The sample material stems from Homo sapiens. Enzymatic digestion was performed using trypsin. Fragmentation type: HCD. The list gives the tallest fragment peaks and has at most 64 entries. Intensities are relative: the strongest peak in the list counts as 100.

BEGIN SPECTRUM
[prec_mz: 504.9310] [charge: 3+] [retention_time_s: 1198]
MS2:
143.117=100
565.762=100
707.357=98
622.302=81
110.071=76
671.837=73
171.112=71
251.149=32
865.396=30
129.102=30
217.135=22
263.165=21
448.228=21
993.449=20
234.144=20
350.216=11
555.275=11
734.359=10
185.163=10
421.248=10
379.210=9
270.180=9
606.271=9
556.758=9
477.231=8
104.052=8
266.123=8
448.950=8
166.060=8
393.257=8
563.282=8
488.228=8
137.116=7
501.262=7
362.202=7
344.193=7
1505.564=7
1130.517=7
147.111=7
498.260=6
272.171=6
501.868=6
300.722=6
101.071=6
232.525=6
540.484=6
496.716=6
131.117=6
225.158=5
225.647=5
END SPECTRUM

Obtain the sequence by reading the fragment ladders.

At charge 3+, a precursor m/z of 504.9310 gives a neutral mass of 1511.771 Da.

y series, read from the C-terminus, starting from water plus a proton (19.018):
y1 147.111: +128.093 = K
y2 234.144: +87.033 = S
y3 362.202: +128.058 = Q
y4 477.231: +115.029 = D
y5 606.271: +129.040 = E
y6 734.359: +128.088 = K
y7 865.396: +131.037 = M
y8 993.449: +128.053 = Q
y9 1130.517: +137.068 = H
How far from the last y ion to MH+? 382.26 = a gap (residues unknown)

b series, read from the N-terminus, beginning at a proton (1.007):
b2 171.112: +170.105 = tentatively A + V, or G + L/I, order unknown
b3 270.180: +99.068 = V

Joining the ladders at b 270.180 and y 1130.517: 113.09 = L/I

What the steps support is {170.105}VLHQMKEDQSK; they leave the rest open. Each L may be isoleucine.

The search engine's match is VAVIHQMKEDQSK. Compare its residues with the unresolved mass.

170.105 Da is VA, whose residues add up to 170.106.
Peptide mass: 1511.777 Da (calculated).

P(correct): 99%
Explained peaks: 101.071 [imm. Q], 104.052 [imm. M], 110.071 [imm. H], 129.102 [y1-H2O], 143.117 [a2], 147.111 [y1], 171.112 [b2], 234.144 [y2], 251.149 [IH internal], 266.123 [HQ internal], 270.180 [b3], 344.193 [y3-H2O], 350.216 [VIH internal], 362.202 [y3], 448.228 [y11^3+], 477.231 [y4], 488.228 [y8-H2O^2+], 556.758 [y9-H2O^2+], 565.762 [y9^2+], 606.271 [y5], 622.302 [y10^2+], 671.837 [y11^2+], 707.357 [y12^2+], 734.359 [y6], 865.396 [y7], 993.449 [y8], 1130.517 [y9]